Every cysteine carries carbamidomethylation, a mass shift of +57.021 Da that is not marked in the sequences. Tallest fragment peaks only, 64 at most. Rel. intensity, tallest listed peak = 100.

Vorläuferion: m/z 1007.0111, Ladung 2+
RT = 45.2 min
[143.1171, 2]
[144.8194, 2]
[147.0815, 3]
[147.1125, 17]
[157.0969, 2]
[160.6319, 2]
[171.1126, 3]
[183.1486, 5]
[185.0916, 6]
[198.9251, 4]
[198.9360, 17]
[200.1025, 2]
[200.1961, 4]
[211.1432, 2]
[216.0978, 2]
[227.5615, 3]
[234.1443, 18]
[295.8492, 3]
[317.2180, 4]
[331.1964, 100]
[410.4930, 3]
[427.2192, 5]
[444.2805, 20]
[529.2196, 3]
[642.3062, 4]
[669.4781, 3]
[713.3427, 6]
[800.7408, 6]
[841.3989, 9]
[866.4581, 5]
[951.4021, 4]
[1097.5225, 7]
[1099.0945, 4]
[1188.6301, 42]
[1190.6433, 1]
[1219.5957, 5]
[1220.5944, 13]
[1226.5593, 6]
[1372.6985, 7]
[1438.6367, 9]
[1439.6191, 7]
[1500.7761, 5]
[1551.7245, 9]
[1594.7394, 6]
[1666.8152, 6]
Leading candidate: LPSESQAQQQEETIIPSK
Confidence: almost certain
PTMs: none
Elemental formula: C85H141N23O33
Precursor mass error: +0.7 ppm
Intensity explained: 60%
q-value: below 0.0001
Observed mass: 2012.008 Da
Order not shown by the fragments: L1-P2, S3-E4, S5-Q6, E12-I14
Ions assigned: 147.1125 [y1+]; 157.0969 [int. PS-CO]; 183.1486 [a2+]; 185.0916 [int. PS]; 200.1025 [int. QA]; 211.1432 [b2+]; 216.0978 [int. SQ]; 234.1443 [y2+]; 331.1964 [y3+]; 427.2192 [b4+]; 444.2805 [y4+]; 529.2196 [int. PSESQ]; 642.3062 [b6+]; 713.3427 [b7+]; 841.3989 [b8+]; 1097.5225 [b10+]; 1226.5593 [b11+]; 1438.6367 [b13-H2O+]; 1439.6191 [b13-NH3+]; 1551.7245 [b14-H2O+]

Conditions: Organism(s): Schistosoma mansoni. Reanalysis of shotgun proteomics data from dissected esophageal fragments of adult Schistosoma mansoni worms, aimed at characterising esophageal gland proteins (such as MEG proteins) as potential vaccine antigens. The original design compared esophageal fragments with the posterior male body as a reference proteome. Recorded for this sample: material: esophageal fragment of adult worm; time: adult, 45 days after mouse infection. enzyme=trypsin. Spectra from Q Exactive HF.